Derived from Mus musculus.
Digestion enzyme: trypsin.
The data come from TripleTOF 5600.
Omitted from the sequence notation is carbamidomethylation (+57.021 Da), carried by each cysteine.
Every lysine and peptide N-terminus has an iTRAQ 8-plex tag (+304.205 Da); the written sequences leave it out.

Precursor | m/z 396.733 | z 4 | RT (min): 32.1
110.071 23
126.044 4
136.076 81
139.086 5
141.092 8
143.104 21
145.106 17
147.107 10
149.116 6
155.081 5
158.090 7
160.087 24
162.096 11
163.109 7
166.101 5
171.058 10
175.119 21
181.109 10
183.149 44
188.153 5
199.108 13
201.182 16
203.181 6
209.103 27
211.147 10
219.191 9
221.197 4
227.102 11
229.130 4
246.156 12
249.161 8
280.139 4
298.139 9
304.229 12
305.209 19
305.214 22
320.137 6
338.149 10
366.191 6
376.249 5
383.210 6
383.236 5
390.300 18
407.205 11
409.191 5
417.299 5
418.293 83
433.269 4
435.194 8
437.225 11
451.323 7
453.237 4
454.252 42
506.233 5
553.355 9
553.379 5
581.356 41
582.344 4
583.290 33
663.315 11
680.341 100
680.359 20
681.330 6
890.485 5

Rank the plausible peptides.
{"IYIPLPEAHAR": "high"}

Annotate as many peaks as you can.
110.071 [immonium H], 136.076 [immonium Y], 158.090 [y1-NH3+], 175.119 [y1+], 199.108 [int PE-CO], 209.103 [int AH], 227.102 [int PE], 229.130 [y2-NH3+], 246.156 [y2+], 280.139 [int AHA], 298.139 [int PEA], 305.209 [whole tag], 366.191 [y3-NH3+], 383.210 [y3+], 390.300 [a1+], 418.293 [b1+], 435.194 [int PEAH], 437.225 [y4-NH3+], 454.252 [y4+], 506.233 [int PEAHA], 553.355 [a2+], 581.356 [b2+], 583.290 [y5+], 663.315 [y6-NH3+], 680.341 [y6+], 890.485 [y8+]

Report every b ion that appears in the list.
b1 and b2.

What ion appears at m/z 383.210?
The peak at m/z 383.210 is the ion y3+, which here means the last 3 residues (HAR), charge 1+.

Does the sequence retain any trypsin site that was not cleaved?
Zero missed sites.

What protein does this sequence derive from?
Vacuolar protein sorting-associated protein 4B (Vps4b, P46467), residues 296 to 306.